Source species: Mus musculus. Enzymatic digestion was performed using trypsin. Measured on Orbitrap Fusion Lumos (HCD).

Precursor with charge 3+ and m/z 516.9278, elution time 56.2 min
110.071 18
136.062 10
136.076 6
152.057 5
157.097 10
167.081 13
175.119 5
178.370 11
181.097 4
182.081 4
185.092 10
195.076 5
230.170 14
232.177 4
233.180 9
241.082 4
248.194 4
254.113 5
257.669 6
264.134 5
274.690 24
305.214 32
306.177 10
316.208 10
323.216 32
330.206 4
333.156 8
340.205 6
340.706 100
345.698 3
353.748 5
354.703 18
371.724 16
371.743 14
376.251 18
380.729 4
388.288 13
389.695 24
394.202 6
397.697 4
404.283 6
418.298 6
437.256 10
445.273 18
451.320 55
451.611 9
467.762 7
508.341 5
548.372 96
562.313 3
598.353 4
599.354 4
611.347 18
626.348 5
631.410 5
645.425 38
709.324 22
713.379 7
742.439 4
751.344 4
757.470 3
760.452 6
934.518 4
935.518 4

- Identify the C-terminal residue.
  Lysine, K.

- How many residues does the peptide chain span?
  Residue count: 8.

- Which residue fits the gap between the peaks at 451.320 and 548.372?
  Observed difference: 97.052. Matching residue: proline (P). Residue mass: 97.053.

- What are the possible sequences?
  [TMTpro]-AS[Phospho]PS[Phospho]PPPK[TMTpro] (high)

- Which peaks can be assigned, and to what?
    451.320 y1+
  548.372 y2+
  274.690 y2++
  645.425 y3+
  323.216 y3++
  371.743 y4++
  376.251 b1+
  445.273 b2-H3PO4+
  709.324 b4-H3PO4+
  305.214 tag ion